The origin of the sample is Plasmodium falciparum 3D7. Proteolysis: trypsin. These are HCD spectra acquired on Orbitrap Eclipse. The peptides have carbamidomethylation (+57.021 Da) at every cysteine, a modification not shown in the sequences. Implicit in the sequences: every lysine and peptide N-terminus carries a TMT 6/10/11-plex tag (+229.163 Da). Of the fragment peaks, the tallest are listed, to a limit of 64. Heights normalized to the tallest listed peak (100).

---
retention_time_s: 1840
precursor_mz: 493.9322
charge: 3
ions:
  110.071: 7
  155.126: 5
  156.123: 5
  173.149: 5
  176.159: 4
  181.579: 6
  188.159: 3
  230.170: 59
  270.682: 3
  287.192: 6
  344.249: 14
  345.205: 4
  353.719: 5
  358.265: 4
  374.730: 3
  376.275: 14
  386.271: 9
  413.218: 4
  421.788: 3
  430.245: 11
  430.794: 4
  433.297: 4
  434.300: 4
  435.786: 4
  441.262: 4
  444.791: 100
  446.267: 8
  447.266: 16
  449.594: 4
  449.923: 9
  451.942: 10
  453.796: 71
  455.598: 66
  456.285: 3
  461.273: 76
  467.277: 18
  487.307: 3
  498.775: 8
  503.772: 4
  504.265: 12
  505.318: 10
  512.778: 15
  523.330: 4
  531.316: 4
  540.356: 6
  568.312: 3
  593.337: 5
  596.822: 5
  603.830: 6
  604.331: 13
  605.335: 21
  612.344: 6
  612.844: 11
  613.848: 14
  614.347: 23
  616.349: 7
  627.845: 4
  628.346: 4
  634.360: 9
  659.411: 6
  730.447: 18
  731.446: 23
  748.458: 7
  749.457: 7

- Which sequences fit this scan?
  RHS[Phospho]REEK
Assignment confidence: 0.99
Other possibilities: none in contention

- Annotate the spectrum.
  y1 376.275; y2 505.318; y3 634.360; b1 386.271; b2 523.330; y1-H2O 358.265; y2-H2O 487.307; y3-H2O 616.349; y5-H3PO4++ 430.245; y6-H3PO4++ 498.775; b4-H3PO4 748.458; b4-H3PO4++ 374.730; b6-H3PO4++ 503.772; parent-H3PO4+++ 461.273; imm H 110.071; intact tag 230.170

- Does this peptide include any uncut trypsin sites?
  The number of missed sites is 2: after R1 and R4.

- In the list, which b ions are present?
  b1 and b2.

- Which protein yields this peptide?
  RNA-binding protein, putative (PF3D7_1004400, Q8IJZ3), residues 216 to 222.